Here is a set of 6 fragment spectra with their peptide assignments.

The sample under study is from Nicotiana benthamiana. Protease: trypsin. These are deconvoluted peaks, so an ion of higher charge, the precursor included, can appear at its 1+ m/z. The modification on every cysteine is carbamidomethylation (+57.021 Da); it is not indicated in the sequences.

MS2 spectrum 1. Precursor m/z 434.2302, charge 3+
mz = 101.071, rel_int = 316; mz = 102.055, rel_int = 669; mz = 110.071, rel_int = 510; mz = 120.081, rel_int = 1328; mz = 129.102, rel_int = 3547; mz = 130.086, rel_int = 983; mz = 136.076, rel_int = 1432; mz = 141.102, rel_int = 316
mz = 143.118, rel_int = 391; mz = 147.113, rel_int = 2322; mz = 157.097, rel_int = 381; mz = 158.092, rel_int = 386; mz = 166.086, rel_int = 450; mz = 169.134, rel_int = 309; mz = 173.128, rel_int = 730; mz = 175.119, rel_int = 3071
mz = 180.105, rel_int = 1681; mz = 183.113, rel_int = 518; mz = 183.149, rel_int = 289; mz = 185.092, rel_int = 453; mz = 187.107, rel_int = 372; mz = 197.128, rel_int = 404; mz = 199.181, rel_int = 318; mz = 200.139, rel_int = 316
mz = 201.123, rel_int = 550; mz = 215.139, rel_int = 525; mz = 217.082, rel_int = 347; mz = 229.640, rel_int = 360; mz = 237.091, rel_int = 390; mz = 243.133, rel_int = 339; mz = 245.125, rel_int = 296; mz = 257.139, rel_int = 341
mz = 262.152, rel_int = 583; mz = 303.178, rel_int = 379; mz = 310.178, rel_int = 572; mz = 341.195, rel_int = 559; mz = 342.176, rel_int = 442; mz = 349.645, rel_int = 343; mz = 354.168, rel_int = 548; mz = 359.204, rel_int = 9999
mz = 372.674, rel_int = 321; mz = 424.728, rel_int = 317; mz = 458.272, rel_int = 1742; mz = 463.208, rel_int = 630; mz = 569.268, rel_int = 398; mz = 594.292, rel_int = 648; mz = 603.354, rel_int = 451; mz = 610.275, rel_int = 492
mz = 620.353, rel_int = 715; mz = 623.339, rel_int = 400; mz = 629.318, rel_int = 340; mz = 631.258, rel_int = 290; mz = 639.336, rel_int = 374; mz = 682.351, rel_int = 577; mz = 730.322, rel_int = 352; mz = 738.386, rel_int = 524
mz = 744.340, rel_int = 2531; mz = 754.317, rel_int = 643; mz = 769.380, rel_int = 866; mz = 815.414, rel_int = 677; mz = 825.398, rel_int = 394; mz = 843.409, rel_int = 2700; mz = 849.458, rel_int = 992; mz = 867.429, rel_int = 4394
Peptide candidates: {"IKEEEDVVPSR": "high"}
Modified residues: none
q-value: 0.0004
Order taken from the database: I1-E5
Peak assignments: 175.119 y_1, 262.152 y_2, 359.204 y_3, 180.105 y_3++, 458.272 y_4, 229.640 y_4++, 629.318 b_5, 744.340 b_6, 372.674 b_6++, 843.409 b_7, 158.092 y_1-NH3, 245.125 y_2-NH3, 341.195 y_3-H2O, 342.176 y_3-NH3, 825.398 b_7-H2O, 815.414 a_7, 157.097 int(PS-CO), 169.134 int(VP-CO), 185.092 int(PS), 197.128 int(VP), 102.055 imm. E

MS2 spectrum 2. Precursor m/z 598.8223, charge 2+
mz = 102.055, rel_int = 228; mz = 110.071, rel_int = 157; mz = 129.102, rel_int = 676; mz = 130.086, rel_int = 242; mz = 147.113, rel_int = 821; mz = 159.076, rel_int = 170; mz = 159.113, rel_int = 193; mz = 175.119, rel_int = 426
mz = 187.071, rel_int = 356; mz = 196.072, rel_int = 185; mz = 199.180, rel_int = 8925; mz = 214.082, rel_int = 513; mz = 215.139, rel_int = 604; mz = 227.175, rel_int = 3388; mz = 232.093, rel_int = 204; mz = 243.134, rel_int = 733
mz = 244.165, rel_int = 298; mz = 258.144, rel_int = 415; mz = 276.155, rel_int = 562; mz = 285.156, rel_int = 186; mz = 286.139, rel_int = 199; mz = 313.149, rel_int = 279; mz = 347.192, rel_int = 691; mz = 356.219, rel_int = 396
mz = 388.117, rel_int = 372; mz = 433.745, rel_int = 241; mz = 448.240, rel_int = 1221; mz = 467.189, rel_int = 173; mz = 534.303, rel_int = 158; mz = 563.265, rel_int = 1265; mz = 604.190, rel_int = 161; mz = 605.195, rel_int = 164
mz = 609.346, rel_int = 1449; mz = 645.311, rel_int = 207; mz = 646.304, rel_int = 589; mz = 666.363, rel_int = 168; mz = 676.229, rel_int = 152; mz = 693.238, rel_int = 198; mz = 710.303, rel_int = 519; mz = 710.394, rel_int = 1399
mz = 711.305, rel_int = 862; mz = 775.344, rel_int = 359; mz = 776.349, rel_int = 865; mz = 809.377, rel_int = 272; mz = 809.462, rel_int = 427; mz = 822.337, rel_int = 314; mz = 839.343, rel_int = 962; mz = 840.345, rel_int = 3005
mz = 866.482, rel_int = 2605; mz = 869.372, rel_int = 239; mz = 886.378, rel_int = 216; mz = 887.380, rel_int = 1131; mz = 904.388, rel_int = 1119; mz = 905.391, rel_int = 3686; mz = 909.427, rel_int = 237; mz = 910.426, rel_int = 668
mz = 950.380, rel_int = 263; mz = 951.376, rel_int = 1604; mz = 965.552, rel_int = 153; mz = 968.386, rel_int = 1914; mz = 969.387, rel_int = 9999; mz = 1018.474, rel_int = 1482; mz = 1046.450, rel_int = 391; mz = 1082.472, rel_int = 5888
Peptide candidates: {"GSSVGVTPVTHR": "fairly high"}
Modified residues: none
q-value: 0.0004
Order taken from the database: G1-S3, P8-H11
Peak assignments: 175.119 y_1, 609.346 y_5, 710.394 y_6, 809.462 y_7, 866.482 y_8, 433.745 y_8++, 965.552 y_9, 232.093 b_3, 214.082 b_3-H2O, 313.149 b_4-H2O, 110.071 imm. H

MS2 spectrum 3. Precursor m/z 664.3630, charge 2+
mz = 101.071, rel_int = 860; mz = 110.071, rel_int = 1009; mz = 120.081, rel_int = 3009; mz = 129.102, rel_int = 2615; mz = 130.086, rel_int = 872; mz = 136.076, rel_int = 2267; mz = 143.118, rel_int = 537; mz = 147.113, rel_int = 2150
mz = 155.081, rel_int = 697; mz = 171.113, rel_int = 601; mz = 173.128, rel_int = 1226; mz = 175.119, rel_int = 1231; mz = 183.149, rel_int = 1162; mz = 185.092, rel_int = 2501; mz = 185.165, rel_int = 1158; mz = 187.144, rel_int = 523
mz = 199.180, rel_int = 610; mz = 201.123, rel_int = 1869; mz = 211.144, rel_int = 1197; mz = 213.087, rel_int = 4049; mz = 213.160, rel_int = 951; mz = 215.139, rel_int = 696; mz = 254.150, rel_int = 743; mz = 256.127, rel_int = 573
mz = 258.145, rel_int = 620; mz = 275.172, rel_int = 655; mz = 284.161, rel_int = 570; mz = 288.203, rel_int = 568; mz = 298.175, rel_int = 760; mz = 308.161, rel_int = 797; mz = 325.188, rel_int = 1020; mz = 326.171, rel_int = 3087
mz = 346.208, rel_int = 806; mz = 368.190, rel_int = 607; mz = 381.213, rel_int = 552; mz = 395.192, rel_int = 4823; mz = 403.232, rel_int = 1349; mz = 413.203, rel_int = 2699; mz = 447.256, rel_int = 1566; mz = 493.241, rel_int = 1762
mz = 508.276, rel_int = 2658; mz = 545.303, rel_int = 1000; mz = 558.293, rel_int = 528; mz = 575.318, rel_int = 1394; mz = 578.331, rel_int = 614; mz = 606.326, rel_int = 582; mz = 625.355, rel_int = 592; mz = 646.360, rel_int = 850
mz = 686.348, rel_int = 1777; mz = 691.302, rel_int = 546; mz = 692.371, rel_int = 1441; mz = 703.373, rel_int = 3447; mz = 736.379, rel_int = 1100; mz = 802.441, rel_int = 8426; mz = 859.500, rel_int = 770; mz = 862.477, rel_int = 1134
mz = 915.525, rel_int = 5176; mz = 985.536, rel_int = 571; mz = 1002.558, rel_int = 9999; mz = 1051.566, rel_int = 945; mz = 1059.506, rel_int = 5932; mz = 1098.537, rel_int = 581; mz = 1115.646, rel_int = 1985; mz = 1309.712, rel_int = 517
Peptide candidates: {"DPLSIVQQTAQK": "high"}
Modified residues: none
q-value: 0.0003
Order taken from the database: D1-P2
Peak assignments: 147.113 y_1, 275.172 y_2, 346.208 y_3, 447.256 y_4, 575.318 y_5, 703.373 y_6, 802.441 y_7, 915.525 y_8, 1002.558 y_9, 1115.646 y_10, 213.087 b_2, 326.171 b_3, 413.203 b_4, 625.355 b_6, 129.102 y_1-H2O, 130.086 y_1-NH3, 258.145 y_2-NH3, 558.293 y_5-NH3, 686.348 y_6-NH3, 985.536 y_9-NH3, 308.161 b_3-H2O, 395.192 b_4-H2O, 508.276 b_5-H2O, 185.092 a_2, 298.175 a_3, 173.128 int(LS-CO), 183.149 int(PL-CO), 185.165 int(IV-CO), 201.123 int(LS), 211.144 int(PL), 213.160 int(IV), 101.071 imm. Q

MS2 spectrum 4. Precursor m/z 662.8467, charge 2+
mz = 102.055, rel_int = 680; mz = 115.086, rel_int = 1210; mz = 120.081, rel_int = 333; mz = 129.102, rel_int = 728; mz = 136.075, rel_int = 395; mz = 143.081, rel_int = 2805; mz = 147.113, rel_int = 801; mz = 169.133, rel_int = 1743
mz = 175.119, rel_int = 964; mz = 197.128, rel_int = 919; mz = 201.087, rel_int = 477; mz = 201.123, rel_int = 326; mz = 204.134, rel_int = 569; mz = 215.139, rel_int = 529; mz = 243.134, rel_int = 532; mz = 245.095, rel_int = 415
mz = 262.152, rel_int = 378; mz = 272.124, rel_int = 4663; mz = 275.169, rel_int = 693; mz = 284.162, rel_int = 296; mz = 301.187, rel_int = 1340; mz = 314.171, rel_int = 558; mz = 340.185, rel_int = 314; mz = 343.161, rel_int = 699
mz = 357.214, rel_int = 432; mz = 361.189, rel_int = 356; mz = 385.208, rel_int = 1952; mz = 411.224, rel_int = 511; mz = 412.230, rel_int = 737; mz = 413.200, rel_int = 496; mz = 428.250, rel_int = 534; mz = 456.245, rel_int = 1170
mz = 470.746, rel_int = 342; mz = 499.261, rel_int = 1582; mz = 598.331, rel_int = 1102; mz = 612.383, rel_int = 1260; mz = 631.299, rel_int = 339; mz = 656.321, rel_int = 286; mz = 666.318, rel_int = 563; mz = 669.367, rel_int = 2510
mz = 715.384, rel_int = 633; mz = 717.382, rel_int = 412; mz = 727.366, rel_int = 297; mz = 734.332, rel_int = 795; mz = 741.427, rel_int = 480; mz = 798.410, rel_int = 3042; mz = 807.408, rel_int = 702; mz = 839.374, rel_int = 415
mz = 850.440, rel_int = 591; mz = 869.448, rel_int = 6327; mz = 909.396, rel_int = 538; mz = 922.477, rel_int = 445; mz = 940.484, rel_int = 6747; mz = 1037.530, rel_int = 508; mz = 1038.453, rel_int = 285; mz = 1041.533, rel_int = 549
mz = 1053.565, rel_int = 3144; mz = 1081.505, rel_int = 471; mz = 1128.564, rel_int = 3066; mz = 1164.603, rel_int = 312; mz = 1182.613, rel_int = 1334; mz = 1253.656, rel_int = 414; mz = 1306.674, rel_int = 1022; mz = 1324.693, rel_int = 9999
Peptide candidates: {"AAELAAEAVSHAGK": "high"}
Modified residues: none
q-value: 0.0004
Order taken from the database: none
Peak assignments: 147.113 y_1, 204.134 y_2, 275.169 y_3, 412.230 y_4, 499.261 y_5, 598.331 y_6, 669.367 y_7, 798.410 y_8, 869.448 y_9, 940.484 y_10, 470.746 y_10++, 1053.565 y_11, 1182.613 y_12, 1253.656 y_13, 143.081 b_2, 272.124 b_3, 385.208 b_4, 456.245 b_5, 656.321 b_7, 727.366 b_8, 129.102 y_1-H2O, 922.477 y_10-H2O, 1164.603 y_12-H2O, 115.086 a_2, 357.214 a_4, 428.250 a_5, 1324.693 precursor, 201.087 int(AE), 215.139 int(EL-CO), 243.134 int(EL), 314.171 int(AEL), 343.161 int(AAEA), 102.055 imm. E

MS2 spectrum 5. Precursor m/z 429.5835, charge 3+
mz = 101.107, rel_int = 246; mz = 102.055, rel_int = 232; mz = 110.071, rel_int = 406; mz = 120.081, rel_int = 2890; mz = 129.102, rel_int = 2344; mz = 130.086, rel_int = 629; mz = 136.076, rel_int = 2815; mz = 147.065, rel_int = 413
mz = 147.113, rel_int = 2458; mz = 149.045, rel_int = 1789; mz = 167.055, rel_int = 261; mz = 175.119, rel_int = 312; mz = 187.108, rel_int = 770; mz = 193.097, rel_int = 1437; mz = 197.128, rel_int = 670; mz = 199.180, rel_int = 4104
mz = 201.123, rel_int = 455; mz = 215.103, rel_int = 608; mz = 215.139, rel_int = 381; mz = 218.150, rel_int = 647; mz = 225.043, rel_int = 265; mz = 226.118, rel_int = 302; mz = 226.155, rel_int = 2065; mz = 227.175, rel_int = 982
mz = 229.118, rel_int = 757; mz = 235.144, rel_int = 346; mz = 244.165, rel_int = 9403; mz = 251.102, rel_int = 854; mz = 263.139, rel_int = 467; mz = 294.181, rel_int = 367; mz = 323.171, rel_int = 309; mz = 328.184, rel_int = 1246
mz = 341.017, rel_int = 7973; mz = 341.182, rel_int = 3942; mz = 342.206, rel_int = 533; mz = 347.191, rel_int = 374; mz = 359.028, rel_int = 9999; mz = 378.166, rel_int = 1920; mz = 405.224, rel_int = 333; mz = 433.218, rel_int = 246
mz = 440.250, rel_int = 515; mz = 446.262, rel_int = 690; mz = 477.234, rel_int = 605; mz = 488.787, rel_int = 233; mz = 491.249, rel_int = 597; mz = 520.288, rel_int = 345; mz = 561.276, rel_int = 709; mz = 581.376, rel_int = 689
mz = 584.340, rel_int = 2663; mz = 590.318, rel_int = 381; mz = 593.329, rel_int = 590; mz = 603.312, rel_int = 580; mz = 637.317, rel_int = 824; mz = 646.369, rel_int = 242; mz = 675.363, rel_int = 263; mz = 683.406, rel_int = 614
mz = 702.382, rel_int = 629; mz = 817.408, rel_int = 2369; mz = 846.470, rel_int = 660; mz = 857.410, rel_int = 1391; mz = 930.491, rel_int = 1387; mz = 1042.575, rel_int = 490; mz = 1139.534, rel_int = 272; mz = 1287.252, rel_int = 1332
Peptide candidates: {"ILDVYVPKDPK": "high"}
Modified residues: none
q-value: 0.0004
Order taken from the database: P7-D9
Peak assignments: 147.113 y_1, 244.165 y_2, 584.340 y_5, 683.406 y_6, 846.470 y_7, 227.175 b_2, 342.206 b_3, 129.102 y_1-H2O, 130.086 y_1-NH3, 226.155 y_2-H2O, 341.182 y_3-H2O, 235.144 y_4-H2O++, 199.180 a_2, 328.184 int(LDV), 378.166 int(DVY), 440.250 int(VPKD), 477.234 int(DVYV), 491.249 int(LDVY), 101.107 imm. K, 136.076 imm. Y

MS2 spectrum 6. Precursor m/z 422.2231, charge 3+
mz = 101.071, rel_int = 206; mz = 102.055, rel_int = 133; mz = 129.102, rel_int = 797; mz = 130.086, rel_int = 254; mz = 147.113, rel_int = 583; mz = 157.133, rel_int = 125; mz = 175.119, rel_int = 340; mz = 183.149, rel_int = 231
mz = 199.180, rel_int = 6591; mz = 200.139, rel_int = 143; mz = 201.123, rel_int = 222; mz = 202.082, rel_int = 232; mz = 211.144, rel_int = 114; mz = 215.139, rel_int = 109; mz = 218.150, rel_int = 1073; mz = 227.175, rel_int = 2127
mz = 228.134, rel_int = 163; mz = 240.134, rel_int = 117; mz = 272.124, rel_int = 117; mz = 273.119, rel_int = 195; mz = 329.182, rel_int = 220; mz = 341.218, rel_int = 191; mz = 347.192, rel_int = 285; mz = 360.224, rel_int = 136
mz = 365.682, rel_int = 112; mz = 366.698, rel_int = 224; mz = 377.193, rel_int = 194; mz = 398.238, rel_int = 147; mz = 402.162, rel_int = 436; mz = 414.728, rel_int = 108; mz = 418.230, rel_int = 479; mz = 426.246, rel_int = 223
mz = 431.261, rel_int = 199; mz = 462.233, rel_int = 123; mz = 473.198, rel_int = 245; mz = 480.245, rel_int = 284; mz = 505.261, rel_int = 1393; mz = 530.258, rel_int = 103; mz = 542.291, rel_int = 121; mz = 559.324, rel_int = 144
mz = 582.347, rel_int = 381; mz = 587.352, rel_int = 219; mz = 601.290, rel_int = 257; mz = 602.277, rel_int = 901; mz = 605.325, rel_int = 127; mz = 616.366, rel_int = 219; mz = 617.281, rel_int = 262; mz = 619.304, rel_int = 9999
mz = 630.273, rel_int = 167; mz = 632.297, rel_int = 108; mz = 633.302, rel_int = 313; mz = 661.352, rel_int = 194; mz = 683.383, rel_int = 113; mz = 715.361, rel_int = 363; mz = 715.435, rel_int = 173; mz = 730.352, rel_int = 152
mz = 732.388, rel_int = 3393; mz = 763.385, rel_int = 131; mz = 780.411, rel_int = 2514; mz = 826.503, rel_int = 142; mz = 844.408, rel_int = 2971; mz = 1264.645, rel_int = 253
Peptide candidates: {"KYSTPEQAAAAK": "fairly high"}
Modified residues: none
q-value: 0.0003
Order taken from the database: K1-T4, P5-E6
Peak assignments: 147.113 y_1, 218.150 y_2, 360.224 y_4, 431.261 y_5, 559.324 y_6, 480.245 b_4, 129.102 y_1-H2O, 130.086 y_1-NH3, 200.139 y_2-H2O, 201.123 y_2-NH3, 542.291 y_6-NH3, 462.233 b_4-H2O, 1264.645 precursor, 101.071 imm. Q, 102.055 imm. E